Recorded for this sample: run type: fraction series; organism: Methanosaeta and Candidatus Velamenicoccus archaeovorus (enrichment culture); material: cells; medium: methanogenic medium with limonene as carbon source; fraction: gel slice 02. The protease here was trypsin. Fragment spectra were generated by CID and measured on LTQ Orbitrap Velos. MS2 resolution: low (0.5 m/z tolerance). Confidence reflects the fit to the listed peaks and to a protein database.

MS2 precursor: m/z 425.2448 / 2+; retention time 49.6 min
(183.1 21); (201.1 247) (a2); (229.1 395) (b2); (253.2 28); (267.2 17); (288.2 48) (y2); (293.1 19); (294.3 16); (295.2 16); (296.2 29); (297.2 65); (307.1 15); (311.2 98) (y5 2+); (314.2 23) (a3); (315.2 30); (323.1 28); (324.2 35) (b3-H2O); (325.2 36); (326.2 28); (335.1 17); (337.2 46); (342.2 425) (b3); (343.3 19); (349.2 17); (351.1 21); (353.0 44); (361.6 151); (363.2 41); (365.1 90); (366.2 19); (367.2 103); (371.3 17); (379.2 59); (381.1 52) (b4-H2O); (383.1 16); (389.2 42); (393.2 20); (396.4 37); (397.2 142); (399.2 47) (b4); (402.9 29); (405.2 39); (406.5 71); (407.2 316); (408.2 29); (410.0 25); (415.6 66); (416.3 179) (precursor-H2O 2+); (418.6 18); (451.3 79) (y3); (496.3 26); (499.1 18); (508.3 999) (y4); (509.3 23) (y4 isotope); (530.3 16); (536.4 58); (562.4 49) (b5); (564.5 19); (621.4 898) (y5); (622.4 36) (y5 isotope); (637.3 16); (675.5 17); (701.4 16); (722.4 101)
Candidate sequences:
1) DLIGYIR - 0.98
Mods: none
Theoretical neutral mass: 848.4756 Da
Precursor error: -0.7 ppm
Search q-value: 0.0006
Precursor neutral mass: 848.475 Da
Order not fixed by the main ion series: D1-L2, I6-R7